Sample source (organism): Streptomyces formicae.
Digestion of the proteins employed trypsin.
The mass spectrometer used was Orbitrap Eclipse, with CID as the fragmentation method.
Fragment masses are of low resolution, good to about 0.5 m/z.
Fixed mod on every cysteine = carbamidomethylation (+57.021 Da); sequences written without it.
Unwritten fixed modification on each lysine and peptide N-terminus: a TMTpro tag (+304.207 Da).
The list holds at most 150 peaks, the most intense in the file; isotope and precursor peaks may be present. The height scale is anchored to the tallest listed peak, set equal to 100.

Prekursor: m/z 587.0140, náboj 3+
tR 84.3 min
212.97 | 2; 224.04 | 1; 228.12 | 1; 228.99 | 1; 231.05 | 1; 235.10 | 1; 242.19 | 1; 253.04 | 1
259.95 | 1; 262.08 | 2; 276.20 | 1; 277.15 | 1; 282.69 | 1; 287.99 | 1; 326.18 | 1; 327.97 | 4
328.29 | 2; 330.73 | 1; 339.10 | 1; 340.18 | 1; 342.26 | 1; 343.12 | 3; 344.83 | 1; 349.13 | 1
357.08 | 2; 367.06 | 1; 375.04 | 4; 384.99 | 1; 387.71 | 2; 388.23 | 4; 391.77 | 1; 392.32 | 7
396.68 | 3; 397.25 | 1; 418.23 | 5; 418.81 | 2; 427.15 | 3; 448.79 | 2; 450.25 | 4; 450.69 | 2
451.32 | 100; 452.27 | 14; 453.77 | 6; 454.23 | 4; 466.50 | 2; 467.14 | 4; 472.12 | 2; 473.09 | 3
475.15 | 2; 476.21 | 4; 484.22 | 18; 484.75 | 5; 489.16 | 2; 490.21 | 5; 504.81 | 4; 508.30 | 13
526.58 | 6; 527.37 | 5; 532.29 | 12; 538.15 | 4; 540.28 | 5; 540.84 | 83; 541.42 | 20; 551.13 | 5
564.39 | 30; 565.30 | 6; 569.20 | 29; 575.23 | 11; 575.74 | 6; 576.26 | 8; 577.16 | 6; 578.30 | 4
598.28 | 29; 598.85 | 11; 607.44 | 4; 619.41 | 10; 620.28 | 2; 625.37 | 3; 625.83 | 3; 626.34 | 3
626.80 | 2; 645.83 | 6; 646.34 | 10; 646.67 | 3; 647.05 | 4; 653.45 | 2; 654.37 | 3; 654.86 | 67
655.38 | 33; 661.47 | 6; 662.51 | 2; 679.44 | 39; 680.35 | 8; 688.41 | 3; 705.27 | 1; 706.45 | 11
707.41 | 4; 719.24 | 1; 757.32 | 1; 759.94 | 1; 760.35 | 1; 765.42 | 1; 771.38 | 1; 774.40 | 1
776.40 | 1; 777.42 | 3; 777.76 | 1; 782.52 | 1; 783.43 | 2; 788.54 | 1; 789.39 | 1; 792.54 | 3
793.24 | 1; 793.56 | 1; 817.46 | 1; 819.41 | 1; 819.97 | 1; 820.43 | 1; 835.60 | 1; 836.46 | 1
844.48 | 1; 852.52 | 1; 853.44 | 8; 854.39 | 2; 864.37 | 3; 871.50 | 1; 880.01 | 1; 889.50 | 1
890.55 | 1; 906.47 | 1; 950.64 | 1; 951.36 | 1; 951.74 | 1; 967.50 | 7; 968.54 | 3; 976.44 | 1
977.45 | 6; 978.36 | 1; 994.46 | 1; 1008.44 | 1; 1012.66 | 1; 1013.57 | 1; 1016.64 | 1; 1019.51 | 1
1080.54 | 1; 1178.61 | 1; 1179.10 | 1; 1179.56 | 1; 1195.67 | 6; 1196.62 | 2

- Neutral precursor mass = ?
  The neutral mass is 1758.020 Da, from (m/z − 1.00728) × 3.

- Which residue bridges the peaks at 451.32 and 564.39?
  The distance between the peaks is 113.07, which fits the residue mass of leucine or isoleucine (L/I), 113.08.

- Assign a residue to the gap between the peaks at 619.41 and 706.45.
  The gap equals 87.04 and corresponds to serine (S), which has a residue mass of 87.03.

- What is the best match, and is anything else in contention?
  NLSSFNLDLK
Estimated confidence: 99%

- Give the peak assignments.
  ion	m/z
y1	451.32
y1 13C	452.27
y5++	453.77
b6++	484.22
b2	532.29
b7++	540.84
y2	564.39
y2 13C	565.30
b8++	598.28
b3	619.41
b3 13C	620.28
b9-H2O++ or b9-NH3++	646.34
b9++	654.86
y3	679.44
y3 13C	680.35
b4-H2O	688.41
b4	706.45
b4 13C	707.41
y4	792.54
b5	853.44
b5 13C	854.39
b6	967.50
b6 13C	968.54
b8	1195.67
b8 13C	1196.62